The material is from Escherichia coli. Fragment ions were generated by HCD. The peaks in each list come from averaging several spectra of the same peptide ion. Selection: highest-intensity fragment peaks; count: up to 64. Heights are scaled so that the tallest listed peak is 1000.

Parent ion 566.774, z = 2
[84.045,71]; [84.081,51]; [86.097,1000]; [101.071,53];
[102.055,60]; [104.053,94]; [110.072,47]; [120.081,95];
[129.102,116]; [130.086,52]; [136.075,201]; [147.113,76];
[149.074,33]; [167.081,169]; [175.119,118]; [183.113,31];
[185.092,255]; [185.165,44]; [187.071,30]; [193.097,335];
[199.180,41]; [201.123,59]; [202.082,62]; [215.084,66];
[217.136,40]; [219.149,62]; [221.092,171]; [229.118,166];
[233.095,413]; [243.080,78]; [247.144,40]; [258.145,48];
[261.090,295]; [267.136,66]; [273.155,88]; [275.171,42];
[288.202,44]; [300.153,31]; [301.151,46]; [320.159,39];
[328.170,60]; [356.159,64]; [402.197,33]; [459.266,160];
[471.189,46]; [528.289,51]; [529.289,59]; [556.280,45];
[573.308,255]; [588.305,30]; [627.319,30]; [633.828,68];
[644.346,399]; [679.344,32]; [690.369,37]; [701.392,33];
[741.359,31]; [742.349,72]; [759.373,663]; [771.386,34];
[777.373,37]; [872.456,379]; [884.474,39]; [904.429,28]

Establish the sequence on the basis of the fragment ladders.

The precursor appears at m/z 566.774 with charge 2+; its neutral mass is 1131.533 Da.

y ladder as read from the C-terminus, with water plus a proton (19.018) as the base:
y1 175.119: +156.101 = R
y2 288.202: +113.083 = L/I
y4 459.266: +171.064 = a gap that could be G + N
y5 573.308: +114.042 = N
y6 644.346: +71.038 = A
y7 759.373: +115.027 = D
y8 872.456: +113.083 = L/I
Last y ion to MH+: 260.08 = a gap that could be E + M

Partial sequence: (260.08 Da)LDAN(171.064 Da)LR. L stands for leucine or isoleucine, which have the same mass.

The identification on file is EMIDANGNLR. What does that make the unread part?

EM accounts for the 260.08 gap (calc. 260.083).
GN accounts for the 171.064 gap (calc. 171.064).
Whole peptide: calculated 1131.534 Da, measured 1131.533.

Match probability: 0.99
Matched peaks: imm. L/I = 86.097, y7 = 759.373, a2 = 233.095, y6 = 644.346, y8 = 872.456, b2 = 261.090, y5 = 573.308, internal ID = 229.118, y4 = 459.266, y1 = 175.119, imm. M = 104.053, b2-H2O = 243.080, y7-NH3 = 742.349, imm. E-H2O = 84.045, b3-H2O = 356.159, a1 = 102.055, internal ID-CO = 201.123, b4-H2O = 471.189, y5-NH3 = 556.280, y2 = 288.202, y7-H2O = 741.359, internal IDA = 300.153, internal DA = 187.071, y6-NH3 = 627.319